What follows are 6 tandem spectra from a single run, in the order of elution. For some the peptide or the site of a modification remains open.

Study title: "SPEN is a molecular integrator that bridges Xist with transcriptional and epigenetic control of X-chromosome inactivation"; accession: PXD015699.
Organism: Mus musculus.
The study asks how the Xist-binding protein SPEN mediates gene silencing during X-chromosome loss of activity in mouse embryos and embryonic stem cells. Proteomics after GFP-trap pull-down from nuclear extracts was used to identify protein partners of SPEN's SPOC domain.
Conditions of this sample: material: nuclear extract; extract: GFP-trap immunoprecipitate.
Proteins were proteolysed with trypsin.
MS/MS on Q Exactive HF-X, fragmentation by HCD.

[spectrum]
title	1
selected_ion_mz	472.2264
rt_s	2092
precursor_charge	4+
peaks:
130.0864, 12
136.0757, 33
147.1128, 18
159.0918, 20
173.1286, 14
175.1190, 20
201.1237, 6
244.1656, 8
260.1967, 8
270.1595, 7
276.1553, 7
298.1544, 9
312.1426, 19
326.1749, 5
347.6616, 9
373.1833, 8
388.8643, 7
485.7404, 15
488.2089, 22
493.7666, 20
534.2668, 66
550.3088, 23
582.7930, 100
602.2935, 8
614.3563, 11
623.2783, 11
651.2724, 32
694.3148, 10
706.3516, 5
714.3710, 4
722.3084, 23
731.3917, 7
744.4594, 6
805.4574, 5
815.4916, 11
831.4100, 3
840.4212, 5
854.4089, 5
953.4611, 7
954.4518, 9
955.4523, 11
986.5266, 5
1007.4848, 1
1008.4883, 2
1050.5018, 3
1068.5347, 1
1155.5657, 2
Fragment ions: {"y9 2+": 582.79, "y8 2+": 534.27, "imm(Y)": 136.08, "b5": 651.27, "b6": 722.31, "b4": 488.21, "y1": 175.12, "y7 2+": 485.74, "a5": 623.28, "a6": 694.31, "b3": 373.18, "y4": 602.29, "y9 3+": 388.86, "y8-NH3": 1050.50}
Match: DTRDYAPPPRDYTYR
Match confidence: 99%
Modified residues: none
Calculated monoisotopic mass: 1884.8755 Da
Measured neutral mass: 1884.876 Da
Residues whose order the peaks leave open: D1-R3, P9-D11, Y12-Y14

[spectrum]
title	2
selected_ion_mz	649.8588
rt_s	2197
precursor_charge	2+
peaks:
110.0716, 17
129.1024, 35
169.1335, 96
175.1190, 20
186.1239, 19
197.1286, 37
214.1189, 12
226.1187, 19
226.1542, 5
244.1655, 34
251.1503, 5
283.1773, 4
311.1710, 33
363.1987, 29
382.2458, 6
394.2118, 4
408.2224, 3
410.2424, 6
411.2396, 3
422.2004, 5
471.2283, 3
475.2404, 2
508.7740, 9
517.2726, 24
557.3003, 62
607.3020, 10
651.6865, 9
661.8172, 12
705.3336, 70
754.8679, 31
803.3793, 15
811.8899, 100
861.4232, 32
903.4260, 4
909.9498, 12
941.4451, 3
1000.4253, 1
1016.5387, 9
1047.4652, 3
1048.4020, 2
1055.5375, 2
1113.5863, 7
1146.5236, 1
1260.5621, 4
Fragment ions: {"y10 2+": 557.30, "y1-H2O": 129.10, "y2": 244.17, "internal-PNV": 311.17, "b4-NH3": 363.20, "b2": 186.12, "y9 2+": 508.77, "y9": 1016.54, "y10": 1113.59, "y2-H2O": 226.15, "b3": 283.18, "internal-PPNV": 408.22}
Match: GKPPNVSVFEPK
Match confidence: 90%
Modified residues: none
Calculated monoisotopic mass: 1297.7030 Da
Taxon: Mus musculus
Measured neutral mass: 1297.703 Da
Residues whose order the peaks leave open: G1-K2, P4-E10, P11-K12

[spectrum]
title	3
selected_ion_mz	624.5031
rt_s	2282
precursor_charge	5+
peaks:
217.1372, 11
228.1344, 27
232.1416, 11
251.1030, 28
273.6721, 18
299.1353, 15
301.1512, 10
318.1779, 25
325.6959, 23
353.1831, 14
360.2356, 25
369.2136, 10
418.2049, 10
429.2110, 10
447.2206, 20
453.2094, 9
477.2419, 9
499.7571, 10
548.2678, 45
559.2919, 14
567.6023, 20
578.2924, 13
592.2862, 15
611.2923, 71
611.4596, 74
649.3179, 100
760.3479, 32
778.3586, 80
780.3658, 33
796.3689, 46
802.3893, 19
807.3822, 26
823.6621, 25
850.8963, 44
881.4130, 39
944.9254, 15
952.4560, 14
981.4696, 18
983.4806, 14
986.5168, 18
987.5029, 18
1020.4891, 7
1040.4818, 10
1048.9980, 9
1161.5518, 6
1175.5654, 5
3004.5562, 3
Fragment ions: {"y6": 649.32, "y7": 778.36, "y5": 548.27, "y7-H2O": 760.35, "b2": 228.13, "y3": 318.18, "y4": 447.22, "b9-NH3": 981.47, "y3-NH3": 301.15, "y4-H2O": 429.21, "b9 2+": 499.76}
Match: LNSVNNRAELYQHLKEENGMETTENGK
Match confidence: 90%
Modified residues: none
Calculated monoisotopic mass: 3117.4785 Da
Taxon: Mus musculus
Measured neutral mass: 3117.479 Da
Residues whose order the peaks leave open: L1-N2, S3-E9, L10-M20, N25-K27

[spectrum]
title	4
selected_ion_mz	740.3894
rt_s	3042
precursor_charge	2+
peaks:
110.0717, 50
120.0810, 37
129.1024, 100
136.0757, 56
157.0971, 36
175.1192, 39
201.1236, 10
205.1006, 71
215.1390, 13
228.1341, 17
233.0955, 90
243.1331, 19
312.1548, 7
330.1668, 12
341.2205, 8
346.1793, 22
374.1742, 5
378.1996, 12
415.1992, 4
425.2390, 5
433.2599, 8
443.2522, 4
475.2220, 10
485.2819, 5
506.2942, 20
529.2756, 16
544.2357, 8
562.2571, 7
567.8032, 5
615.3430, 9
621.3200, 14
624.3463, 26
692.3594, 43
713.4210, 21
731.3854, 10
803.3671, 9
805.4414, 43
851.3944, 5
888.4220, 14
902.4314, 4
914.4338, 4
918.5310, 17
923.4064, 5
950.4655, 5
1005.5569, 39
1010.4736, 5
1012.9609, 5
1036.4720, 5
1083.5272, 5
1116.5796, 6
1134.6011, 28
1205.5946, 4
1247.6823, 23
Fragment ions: {"y1-H2O": 129.10, "b2": 233.10, "a2": 205.10, "y7": 692.36, "y8": 805.44, "y10": 1005.56, "y11": 1134.60, "y12 2+": 624.35, "y12": 1247.68, "b3": 346.18, "y5": 506.29, "internal-LE": 243.13, "y9": 918.53, "y6": 621.32, "internal-LE-CO": 215.14, "internal-LES": 330.17, "y4": 378.20, "b4": 475.22, "precursor-H2O 2+": 731.39, "internal-SL": 201.12, "y12-H2O 2+": 615.34, "internal-LES-H2O": 312.15, "b5": 562.26, "y11-H2O": 1116.58, "y11 2+": 567.80, "internal-MLE": 374.17, "internal-LESL": 443.25}
Match: TMLESLIADKSGSK
Match confidence: 99%
Modified residues: none
Calculated monoisotopic mass: 1478.7650 Da
Measured neutral mass: 1478.764 Da
Residues whose order the peaks leave open: T1-M2, S11-K14

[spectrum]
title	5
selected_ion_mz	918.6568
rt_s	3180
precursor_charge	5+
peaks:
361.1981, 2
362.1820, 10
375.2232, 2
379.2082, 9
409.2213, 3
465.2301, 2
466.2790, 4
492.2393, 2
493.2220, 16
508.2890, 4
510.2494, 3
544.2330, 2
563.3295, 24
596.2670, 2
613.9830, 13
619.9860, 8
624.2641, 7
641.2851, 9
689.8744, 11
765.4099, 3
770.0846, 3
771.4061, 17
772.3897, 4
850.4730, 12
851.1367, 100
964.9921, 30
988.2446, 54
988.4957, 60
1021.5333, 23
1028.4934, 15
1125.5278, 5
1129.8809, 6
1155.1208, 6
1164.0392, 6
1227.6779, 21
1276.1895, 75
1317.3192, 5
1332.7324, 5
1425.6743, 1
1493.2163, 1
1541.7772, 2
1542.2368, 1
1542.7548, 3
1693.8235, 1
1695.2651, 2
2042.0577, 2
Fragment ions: {"y5": 563.33, "b4-NH3": 493.22, "y27 3+": 1028.49, "y16 2+": 850.47, "b3-NH3": 362.18, "b3": 379.21, "b5": 641.29, "b5-NH3": 624.26, "y4": 466.28, "b4": 510.25, "y7": 765.41, "b4-H2O": 492.24, "b3-H2O": 361.20, "y27 2+": 1542.24, "b25-H2O 2+": 1493.22}
Match: QHIMMPPPPLQHVPHEHYNQPHEDIRAPPAELSMAPPPPR
Match confidence: 60%
Measured neutral mass: 4588.248 Da

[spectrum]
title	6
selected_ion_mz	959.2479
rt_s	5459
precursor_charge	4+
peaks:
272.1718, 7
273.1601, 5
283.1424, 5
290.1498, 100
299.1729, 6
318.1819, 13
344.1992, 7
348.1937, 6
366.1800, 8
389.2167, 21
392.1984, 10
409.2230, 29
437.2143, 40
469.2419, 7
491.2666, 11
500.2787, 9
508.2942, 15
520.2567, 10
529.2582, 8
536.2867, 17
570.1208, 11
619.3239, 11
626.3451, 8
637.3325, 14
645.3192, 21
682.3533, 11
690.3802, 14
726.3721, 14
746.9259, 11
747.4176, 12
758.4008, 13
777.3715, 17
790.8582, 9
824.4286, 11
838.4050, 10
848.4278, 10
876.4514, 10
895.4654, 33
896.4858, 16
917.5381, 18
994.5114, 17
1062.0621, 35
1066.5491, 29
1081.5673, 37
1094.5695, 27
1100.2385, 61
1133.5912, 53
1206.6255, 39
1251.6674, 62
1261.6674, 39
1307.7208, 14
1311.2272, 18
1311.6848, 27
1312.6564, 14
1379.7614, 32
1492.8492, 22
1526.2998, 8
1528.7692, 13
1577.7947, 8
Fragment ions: {"b3": 290.15, "y12": 1251.67, "y31 3+": 1100.24, "b4": 437.21, "y24 2+": 1261.67, "y10": 1081.57, "y20 2+": 1062.06, "y8": 895.47, "y13": 1379.76, "a4": 409.22, "y30 3+": 1066.55, "b25-H2O 2+": 1311.68, "y14": 1492.85, "y6": 645.32, "b5": 536.29, "a5": 508.29, "b6": 637.33, "b12": 1312.66, "y13 2+": 690.38, "internal-AFV": 318.18, "y7": 758.40, "y14 2+": 746.93, "b6-H2O": 619.32, "internal-FAF": 366.18, "y12 2+": 626.35, "internal-FVT": 348.19, "internal-VAQ": 299.17}
Match: AFAFVTFADDKVAQSLCGEDLIIKGISVHISNAEPK
Match confidence: 90%
Modified residues: none
Calculated monoisotopic mass: 3832.9710 Da
Taxon: Mus musculus
Measured neutral mass: 3832.962 Da
Residues whose order the peaks leave open: A1-A3, F7-V12, A13-L16, C17-I22, G25-I26, S27-V28, S31-K36